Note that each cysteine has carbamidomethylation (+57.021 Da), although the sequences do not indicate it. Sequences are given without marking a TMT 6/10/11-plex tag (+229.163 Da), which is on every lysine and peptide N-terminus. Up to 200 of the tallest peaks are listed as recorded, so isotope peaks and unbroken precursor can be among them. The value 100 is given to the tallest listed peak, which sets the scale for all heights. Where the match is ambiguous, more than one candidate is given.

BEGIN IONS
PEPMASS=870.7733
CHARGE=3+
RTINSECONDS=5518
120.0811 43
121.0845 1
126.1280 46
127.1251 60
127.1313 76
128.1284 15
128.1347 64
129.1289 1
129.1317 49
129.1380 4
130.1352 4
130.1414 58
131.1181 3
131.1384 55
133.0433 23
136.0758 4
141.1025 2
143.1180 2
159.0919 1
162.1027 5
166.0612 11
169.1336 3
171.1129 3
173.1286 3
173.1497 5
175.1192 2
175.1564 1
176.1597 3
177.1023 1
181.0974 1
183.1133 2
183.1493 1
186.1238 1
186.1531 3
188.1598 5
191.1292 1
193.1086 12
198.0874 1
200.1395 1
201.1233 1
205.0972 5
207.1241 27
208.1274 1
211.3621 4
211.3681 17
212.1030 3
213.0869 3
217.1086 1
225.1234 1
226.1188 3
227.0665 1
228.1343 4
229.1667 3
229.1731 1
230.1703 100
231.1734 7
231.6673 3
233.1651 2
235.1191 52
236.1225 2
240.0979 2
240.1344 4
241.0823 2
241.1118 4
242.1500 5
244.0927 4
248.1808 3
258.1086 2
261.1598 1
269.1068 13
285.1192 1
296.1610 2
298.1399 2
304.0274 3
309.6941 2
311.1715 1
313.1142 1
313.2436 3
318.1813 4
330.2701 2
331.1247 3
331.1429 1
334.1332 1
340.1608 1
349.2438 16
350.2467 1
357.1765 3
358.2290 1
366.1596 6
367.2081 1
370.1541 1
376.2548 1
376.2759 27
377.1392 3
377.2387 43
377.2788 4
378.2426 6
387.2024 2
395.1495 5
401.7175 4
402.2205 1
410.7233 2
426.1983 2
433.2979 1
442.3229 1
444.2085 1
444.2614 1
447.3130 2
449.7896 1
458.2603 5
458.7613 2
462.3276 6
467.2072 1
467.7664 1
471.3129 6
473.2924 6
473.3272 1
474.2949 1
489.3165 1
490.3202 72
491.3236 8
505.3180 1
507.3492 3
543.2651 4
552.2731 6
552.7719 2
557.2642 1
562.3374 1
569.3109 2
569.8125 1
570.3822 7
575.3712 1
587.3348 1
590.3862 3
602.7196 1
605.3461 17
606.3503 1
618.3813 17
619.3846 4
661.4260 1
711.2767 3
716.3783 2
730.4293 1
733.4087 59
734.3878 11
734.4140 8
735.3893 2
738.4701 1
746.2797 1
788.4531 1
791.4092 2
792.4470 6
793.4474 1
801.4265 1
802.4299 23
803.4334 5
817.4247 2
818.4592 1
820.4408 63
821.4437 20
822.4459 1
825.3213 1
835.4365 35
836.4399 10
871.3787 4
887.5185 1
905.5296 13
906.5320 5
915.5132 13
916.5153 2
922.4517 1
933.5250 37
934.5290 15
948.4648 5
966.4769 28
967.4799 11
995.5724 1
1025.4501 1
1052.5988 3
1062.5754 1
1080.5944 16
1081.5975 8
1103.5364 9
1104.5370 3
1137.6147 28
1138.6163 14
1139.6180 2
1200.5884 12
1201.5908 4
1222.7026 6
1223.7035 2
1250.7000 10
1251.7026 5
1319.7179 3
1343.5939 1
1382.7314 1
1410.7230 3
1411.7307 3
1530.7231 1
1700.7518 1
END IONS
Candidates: {"FIQDSIFGLCPHMTEDNK": 0.99}
Theoretical neutral mass: 2609.3024 Da
Precursor error: -1.6 ppm
Bonds covered: 16 of 17
Source protein: Protein disulfide-isomerase A3 (Pdia3, P27773)
Measured neutral mass: 2609.298 Da
Peaks accounted for: 376.2759 [y1] | 605.3461 [y3] | 734.3878 [y4] | 835.4365 [y5] | 966.4769 [y6] | 1103.5364 [y7] | 552.2731 [y7²⁺] | 1200.5884 [y8] | 1530.7231 [y11] | 377.2387 [b1] | 490.3202 [b2] | 618.3813 [b3] | 733.4087 [b4] | 820.4408 [b5] | 933.5250 [b6] | 1080.5944 [b7] | 1137.6147 [b8] | 1250.7000 [b9] | 1410.7230 [b10] | 473.2924 [y2-NH3] | 587.3348 [y3-H2O] | 817.4247 [y5-H2O] | 948.4648 [y6-H2O] | 543.2651 [y7-H2O²⁺] | 1343.5939 [y9-NH3] | 716.3783 [b4-NH3] | 802.4299 [b5-H2O] | 915.5132 [b6-H2O] | 1062.5754 [b7-H2O] | 349.2438 [a1] | 462.3276 [a2] | 590.3862 [a3] | 792.4470 [a5] | 905.5296 [a6] | 1052.5988 [a7] | 1222.7026 [a9] | 1382.7314 [a10] | 143.1180 [int GL-CO] | 171.1129 [int GL] | 173.1286 [int SI-CO] | 177.1023 [int FG-CO] | 183.1133 [int SI-H2O] | 201.1233 [int SI] | 205.0972 [int FG] | 207.1241 [int PH-CO] | 233.1651 [int IF-CO] | 235.1191 [int PH] | 241.1118 [int HM-CO] | 242.1500 [int IQ] | 244.0927 [int QD] | 261.1598 [int IF] | 269.1068 [int HM] | 313.1142 [int QDS-H2O] | 318.1813 [int IFG] | 331.1247 [int QDS] | 331.1429 [int GLC] | 357.1765 [int IQD] | 366.1596 [int PHM] | 370.1541 [int HMT] | 395.1495 [int CPH] | 444.2085 [int IQDS] | 467.2072 [int PHMT] | 711.2767 [int PHMTED] | 120.0811 [Imm-F] | 133.0433 [Imm-C(cam)] | 230.1703 [cleaved tag] | 126.1280 [reporter] | 127.1251 [reporter] | 127.1313 [reporter] | 128.1284 [reporter] | 128.1347 [reporter] | 129.1289 [reporter] | 129.1317 [reporter] | 129.1380 [reporter] | 130.1352 [reporter] | 130.1414 [reporter] | 131.1384 [reporter] | 121.0845 [Imm-F+i] | 208.1274 [int PH-CO+i] | 231.1734 [cleaved tag+i] | 236.1225 [int PH+i] | 350.2467 [a1+i] | 377.2788 [y1+i] | 378.2426 [b1+i] | 474.2949 [y2-NH3+i] | 491.3236 [b2+i] | 552.7719 [y7²⁺+i] | 606.3503 [y3+i] | 619.3846 [b3+i] | 734.4140 [b4+i] | 735.3893 [y4+i] | 793.4474 [a5+i] | 803.4334 [b5-H2O+i] | 821.4437 [b5+i] | 822.4459 [b5+2i] | 836.4399 [y5+i] | 906.5320 [a6+i] | 916.5153 [b6-H2O+i] | 934.5290 [b6+i] | 967.4799 [y6+i] | 1081.5975 [b7+i] | 1104.5370 [y7+i] | 1138.6163 [b8+i] | 1139.6180 [b8+2i] | 1201.5908 [y8+i] | 1223.7035 [a9+i] | 1251.7026 [b9+i] | 1411.7307 [b10+i]
Probable co-eluting peptide: GAIVPAQEVPPPTVPMDYSWAR/3 at m/z 870.79, with 175.1192 [y1] | 358.2290 [b2] | 471.3129 [b3] | 570.3822 [b4] | 738.4701 [b6] | 995.5724 [b8] | 1025.4501 [y8]

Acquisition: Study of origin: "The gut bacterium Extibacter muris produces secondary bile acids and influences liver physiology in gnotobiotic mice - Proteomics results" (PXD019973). In terms of species, the sample is from Mus musculus. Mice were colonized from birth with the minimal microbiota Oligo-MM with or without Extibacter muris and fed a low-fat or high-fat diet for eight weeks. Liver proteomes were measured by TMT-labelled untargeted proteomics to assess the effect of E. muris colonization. Conditions of this sample: material: liver. The proteins underwent trypsin digestion. Note that the instrument was Q Exactive HF.